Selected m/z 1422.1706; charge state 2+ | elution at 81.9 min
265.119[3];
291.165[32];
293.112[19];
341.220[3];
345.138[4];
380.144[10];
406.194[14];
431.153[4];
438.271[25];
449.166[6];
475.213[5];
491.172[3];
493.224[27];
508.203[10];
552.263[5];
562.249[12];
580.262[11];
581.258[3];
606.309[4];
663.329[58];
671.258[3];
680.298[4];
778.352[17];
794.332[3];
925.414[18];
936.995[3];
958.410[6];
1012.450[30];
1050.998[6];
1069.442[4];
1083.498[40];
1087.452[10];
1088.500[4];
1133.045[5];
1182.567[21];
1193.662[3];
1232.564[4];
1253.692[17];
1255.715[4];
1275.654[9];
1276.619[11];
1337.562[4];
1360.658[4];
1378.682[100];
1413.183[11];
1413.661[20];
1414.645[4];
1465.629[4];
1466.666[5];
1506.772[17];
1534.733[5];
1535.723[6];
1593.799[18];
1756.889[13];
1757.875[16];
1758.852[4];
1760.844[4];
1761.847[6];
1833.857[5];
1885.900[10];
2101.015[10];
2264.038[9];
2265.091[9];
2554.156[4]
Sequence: YESSLYSQEYSKPVVASFN(+0.98)GLSDGSK
How sure: high
Molecular formula: C126H187N29O46
Mass error: +2.9 ppm
Explained intensity: 78%
Backbone bonds with an ion: 19 of 25
Protein match: Microtubule-associated protein 1B (Map1b, P15205)
Protein's organism: Rattus norvegicus
Precursor neutral mass: 2842.327 Da
Residues the ladder does not order: Y1-E2, S4-L5, S7-Q8, P13-V14, G24-K26
Assignments: [(291.165, "y3 +GSK"), (406.194, "y4 +D"), (493.224, "y5 +S"), (606.309, "y6 +L"), (663.329, "y7 +G"), (778.352, "y8 +N(+0.98)"), (925.414, "y9 +F"), (1012.450, "y10 +S"), (1083.498, "y11 +A"), (1182.567, "y12 +V"), (1378.682, "y14 +PV"), (1506.772, "y15 +K"), (1593.799, "y16 +S"), (1756.889, "y17 +Y"), (1885.900, "y18 +E"), (2101.015, "y20 +SQ"), (1050.998, "y20(2+)"), (2264.038, "y21 +Y"), (293.112, "b2 +YE"), (380.144, "b3 +S"), (580.262, "b5 +SL"), (958.410, "b8 +YSQ"), (1087.452, "b9 +E"), (1337.562, "b11 +YS"), (1465.629, "b12 +K"), (1760.844, "b15 +PVV"), (475.213, "y5-H2O"), (1360.658, "y14-H2O"), (449.166, "b4-H2O"), (562.249, "b5-H2O"), (1069.442, "b9-H2O"), (265.119, "a2"), (552.263, "a5"), (1413.183, "prec-H2O(2+)"), (1413.661, "prec-NH3(2+)"), (345.138, "int. SQE"), (508.203, "int. YSQE"), (1761.847, "b15+i")]

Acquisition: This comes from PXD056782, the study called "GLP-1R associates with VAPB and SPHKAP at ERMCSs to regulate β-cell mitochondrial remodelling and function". The sample was obtained from Rattus norvegicus. The study asks how the activated GLP-1 receptor in pancreatic beta cells links to mitochondrial remodelling. Anti-FLAG co-immunoprecipitates from rat INS-1 832/3 cells stably expressing SNAP/FLAG-tagged human GLP-1R were analysed by label-free LC-MS/MS to define receptor interactors under vehicle versus brief agonist stimulation. Recorded for this sample: material: beta cell line (insulinoma cells); extract: anti-FLAG co-immunoprecipitate, on-bead tryptic digest. Digestion of the proteins employed trypsin. Instrument: Q Exactive; fragmentation: HCD.